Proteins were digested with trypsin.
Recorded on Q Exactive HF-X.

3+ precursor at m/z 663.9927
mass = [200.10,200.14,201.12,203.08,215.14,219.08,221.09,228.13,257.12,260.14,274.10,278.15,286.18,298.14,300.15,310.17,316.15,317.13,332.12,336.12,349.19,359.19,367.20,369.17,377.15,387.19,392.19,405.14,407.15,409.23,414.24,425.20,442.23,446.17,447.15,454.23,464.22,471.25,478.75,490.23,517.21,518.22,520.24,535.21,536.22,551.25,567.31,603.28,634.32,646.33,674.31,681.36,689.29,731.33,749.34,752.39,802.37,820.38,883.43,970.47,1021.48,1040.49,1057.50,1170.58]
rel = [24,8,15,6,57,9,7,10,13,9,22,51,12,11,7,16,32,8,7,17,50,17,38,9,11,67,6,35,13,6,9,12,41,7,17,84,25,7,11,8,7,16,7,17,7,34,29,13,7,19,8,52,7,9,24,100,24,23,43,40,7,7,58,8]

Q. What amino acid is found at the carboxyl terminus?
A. Lysine, i.e. K.

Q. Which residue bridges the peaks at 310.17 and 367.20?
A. The distance between the peaks is 57.03, which fits the residue mass of glycine (G), 57.02.

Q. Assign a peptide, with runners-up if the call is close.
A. TIAQGYDALSSMANISGYK
Confidence in the match: very strong

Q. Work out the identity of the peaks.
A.
| m/z | ion |
|---|---|
| 215.14 | b2 |
| 219.08 | int. SM |
| 221.09 | int. GY |
| 286.18 | b3 |
| 310.17 | y2 |
| 317.13 | int. MAN |
| 336.12 | int. GYD |
| 349.19 | y3-H2O |
| 359.19 | int. ALSS |
| 367.20 | y3 |
| 377.15 | int. SSMA |
| 387.19 | int. DALS |
| 414.24 | b4 |
| 454.23 | y4 |
| 471.25 | b5 |
| 520.24 | y10-H2O++ |
| 567.31 | y5 |
| 634.32 | b6 |
| 681.36 | y6 |
| 731.33 | b7-H2O |
| 749.34 | b7 |
| 752.39 | y7 |
| 802.37 | b8-H2O |
| 820.38 | b8 |
| 883.43 | y8 |
| 970.47 | y9 |
| 1040.49 | y10-NH3 |
| 1057.50 | y10 |
| 1170.58 | y11 |